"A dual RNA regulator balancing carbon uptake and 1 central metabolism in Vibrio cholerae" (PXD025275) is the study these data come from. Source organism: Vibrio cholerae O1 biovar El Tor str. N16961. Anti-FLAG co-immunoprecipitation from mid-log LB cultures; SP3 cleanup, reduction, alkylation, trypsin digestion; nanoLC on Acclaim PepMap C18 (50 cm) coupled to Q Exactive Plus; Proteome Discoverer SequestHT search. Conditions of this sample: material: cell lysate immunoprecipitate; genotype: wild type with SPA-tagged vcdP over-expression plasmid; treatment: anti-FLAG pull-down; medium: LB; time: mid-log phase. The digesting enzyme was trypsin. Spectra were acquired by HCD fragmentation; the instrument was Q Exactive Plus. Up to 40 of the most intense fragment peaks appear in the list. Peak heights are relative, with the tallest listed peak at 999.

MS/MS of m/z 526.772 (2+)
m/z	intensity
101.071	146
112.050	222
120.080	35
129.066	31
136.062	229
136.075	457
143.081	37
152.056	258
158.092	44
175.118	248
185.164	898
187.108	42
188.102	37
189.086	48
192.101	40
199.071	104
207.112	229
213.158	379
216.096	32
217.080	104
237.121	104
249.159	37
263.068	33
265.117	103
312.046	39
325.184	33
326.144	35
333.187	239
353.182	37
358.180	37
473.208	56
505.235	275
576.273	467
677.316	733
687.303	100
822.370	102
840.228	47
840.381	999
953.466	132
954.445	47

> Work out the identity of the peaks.
175.118 -> y1 +R | 333.187 -> y3 +AS | 505.235 -> y5 +GD | 576.273 -> y6 +A | 677.316 -> y7 +T | 840.381 -> y8 +Y | 953.466 -> y9 +L | 213.158 -> b2 +VL | 158.092 -> y1-NH3 | 822.370 -> y8-H2O | 185.164 -> a2 | 101.071 -> int(AG-CO) | 129.066 -> int(AG) | 237.121 -> int(YT-CO) | 265.117 -> int(YT) | 136.075 -> immonium Y

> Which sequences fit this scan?
VLYTAGDASR, probability 99%